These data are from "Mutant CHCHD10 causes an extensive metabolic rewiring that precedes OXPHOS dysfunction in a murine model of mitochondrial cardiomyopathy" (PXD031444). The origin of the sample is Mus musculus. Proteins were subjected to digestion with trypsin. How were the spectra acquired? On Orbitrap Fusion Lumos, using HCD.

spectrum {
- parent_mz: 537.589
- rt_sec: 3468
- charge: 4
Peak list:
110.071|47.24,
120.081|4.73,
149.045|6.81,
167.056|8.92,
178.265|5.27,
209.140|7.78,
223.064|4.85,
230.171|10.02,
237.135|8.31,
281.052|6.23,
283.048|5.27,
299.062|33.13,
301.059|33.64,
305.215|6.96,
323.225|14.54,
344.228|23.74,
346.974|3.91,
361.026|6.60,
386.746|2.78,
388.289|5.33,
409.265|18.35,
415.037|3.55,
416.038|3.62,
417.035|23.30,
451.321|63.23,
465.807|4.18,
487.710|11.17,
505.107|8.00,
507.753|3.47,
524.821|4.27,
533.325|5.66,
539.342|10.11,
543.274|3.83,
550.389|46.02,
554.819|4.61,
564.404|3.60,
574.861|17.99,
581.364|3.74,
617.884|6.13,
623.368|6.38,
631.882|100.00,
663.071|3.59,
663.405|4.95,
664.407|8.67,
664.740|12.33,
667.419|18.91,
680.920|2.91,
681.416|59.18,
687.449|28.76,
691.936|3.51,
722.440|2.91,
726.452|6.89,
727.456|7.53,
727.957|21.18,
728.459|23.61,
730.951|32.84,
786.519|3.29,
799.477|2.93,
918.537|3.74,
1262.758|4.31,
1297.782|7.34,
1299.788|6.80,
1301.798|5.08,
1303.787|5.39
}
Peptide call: RK[TMTpro]LDLFANVVHVK[TMTpro]
Match confidence: near certain
PTMs: a TMTpro tag on K2 and a TMTpro tag on K13
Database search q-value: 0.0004
Measured neutral mass: 2146.327 Da
Fragment assignments: {"110.071": "immonium H", "120.081": "immonium F", "209.140": "internal VH-CO", "237.135": "internal VH", "305.215": "intact tag", "344.228": "y3 2+", "409.265": "b4 2+", "451.321": "y1", "465.807": "b5 2+", "533.325": "b11 3+", "539.342": "b6 2+", "550.389": "y2", "574.861": "b7 2+", "623.368": "b8-NH3 2+", "631.882": "b8 2+", "681.416": "b9 2+", "687.449": "y3", "722.440": "b10-NH3 2+", "730.951": "b10 2+", "786.519": "y4", "799.477": "b11 2+", "1262.758": "b8"}